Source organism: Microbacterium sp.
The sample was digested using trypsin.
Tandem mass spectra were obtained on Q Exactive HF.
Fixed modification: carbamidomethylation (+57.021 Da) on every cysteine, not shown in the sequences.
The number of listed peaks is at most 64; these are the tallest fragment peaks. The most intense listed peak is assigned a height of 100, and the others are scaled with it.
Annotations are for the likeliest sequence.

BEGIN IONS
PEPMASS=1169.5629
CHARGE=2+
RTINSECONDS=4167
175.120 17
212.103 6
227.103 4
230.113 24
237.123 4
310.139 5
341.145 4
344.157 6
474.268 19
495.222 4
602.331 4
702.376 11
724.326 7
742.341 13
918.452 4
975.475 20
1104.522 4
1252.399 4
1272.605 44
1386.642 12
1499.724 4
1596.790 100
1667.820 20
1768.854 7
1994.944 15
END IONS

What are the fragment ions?
y1 +R 175.120 | y4 +ALD 474.268 | y6 +LD 702.376 | y8 +TD 918.452 | y9 +G 975.475 | y10 +E 1104.522 | y12 +PA 1272.605 | y13 +N 1386.642 | y14 +L 1499.724 | y15 +P 1596.790 | y16 +A 1667.820 | y17 +T 1768.854 | y19 +PE 1994.944 | b2 +TQ 230.113 | b3 +N 344.157 | b7 742.341 | b2-H2O 212.103 | b7-H2O 724.326 | int(PE) 227.103 | int(NPE) 341.145

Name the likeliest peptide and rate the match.
- TQNPETAPLNPAEGTDLDALDR (high)

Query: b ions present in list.
b2, b3 and b7.

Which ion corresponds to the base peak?
m/z 1596.790 corresponds to y15, i.e. the last 15 residues (PLNPAEGTDLDALDR), charge 1+.